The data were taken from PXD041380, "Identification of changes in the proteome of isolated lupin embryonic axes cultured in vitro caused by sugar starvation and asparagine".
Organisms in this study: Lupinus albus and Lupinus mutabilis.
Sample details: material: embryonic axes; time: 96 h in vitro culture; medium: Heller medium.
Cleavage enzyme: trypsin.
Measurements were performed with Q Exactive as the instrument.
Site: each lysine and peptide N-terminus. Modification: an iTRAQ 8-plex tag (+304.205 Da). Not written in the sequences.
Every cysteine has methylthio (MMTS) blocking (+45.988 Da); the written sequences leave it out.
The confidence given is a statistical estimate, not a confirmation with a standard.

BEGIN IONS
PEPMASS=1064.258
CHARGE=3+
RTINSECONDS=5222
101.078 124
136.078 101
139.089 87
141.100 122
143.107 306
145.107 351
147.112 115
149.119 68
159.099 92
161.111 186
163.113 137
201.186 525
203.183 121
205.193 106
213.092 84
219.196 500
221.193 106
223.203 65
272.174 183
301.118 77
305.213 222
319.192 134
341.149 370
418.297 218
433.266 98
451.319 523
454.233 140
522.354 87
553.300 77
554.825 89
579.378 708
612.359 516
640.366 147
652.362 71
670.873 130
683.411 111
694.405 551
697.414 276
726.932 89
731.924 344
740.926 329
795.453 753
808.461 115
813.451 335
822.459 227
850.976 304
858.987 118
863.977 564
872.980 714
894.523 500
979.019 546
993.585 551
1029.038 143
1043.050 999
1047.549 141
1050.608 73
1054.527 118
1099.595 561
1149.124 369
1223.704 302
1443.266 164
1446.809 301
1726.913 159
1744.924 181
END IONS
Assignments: 136.08 (imm Y) | 305.21 (whole tag) | 418.30 (b1) | 451.32 (y1) | 454.23 (int PDQI) | 522.35 (y2) | 553.30 (int PDQIV) | 579.38 (y3) | 612.36 (b5 2+) | 652.36 (int PDQIVV) | 694.41 (y4) | 697.41 (b7 2+) | 731.92 (b8-H2O 2+) | 740.93 (b8 2+) | 795.45 (y5) | 813.45 (b9-H2O 2+) | 822.46 (b9 2+) | 863.98 (b10-H2O 2+) | 872.98 (b10 2+) | 894.52 (y6) | 979.02 (b12 2+) | 993.59 (y7) | 1043.05 (b13 2+) | 1099.60 (b14 2+) | 1149.12 (b15 2+) | 1223.70 (b5) | 1446.81 (y11)
Shortlist:
#1 LKEEN[Deamidated]GISYTPDQIVVTN[Deamidated]GAK (confidence 98%)
Modified residues: deamidation on N5 and deamidation on N18
Elemental formula: C120[13C]21H232N33[15N]3O46
Matched intensity: 64%
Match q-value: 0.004